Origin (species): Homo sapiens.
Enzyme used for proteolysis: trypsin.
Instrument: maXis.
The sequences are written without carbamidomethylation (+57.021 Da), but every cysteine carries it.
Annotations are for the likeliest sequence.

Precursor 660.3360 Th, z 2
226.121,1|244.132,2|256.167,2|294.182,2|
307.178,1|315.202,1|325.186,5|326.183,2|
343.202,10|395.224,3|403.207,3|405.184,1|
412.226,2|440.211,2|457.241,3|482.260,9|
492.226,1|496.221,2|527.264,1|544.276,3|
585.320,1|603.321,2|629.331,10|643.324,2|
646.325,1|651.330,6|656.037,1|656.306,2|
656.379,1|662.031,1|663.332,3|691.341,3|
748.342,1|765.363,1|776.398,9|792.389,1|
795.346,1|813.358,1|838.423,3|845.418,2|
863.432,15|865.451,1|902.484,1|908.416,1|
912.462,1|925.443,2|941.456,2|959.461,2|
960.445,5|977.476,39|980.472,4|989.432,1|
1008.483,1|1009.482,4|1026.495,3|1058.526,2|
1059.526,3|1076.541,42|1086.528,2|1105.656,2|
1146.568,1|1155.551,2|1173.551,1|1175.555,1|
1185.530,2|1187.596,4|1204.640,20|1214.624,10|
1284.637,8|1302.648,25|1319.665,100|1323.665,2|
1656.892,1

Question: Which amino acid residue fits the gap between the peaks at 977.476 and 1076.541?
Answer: It works out to 99.065, which fits valine (V) (residue mass 99.068).

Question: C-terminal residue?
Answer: The residue is lysine (K).

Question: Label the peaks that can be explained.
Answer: 226.12: b_2-H2O | 244.13: b_2 | 294.18: y_2 | 315.20: a_3 | 325.19: b_3-H2O | 343.20: b_3 | 395.22: y_3 | 440.21: b_4-NH3 | 457.24: b_4 | 482.26: y_4 | 496.22: int NSFF | 544.28: b_5 | 629.33: y_5 | 651.33: p-H2O++ | 691.34: b_6 | 776.40: y_6 | 838.42: b_7 | 845.42: y_7-H2O | 863.43: y_7 | 908.42: b_8-NH3 | 925.44: b_8 | 959.46: y_8-H2O | 960.45: y_8-NH3 | 977.48: y_8 | 1008.48: b_9-H2O | 1009.48: b_9-NH3 | 1026.50: b_9 | 1058.53: y_9-H2O | 1059.53: y_9-NH3 | 1076.54: y_9 | 1155.55: b_10-H2O | 1173.55: b_10 | 1187.60: y_10-NH3 | 1204.64: y_10 | 1319.67: p

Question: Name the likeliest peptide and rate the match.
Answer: DKVNSFFSTFK
P(correct): 0.99
Not ruled out: none close

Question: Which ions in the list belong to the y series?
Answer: y2, y3, y4, y5, y6, y7, y8, y9 and y10.

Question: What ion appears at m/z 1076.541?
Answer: m/z 1076.541 is due to y_9, that is, the last 9 residues (VNSFFSTFK), charge 1+.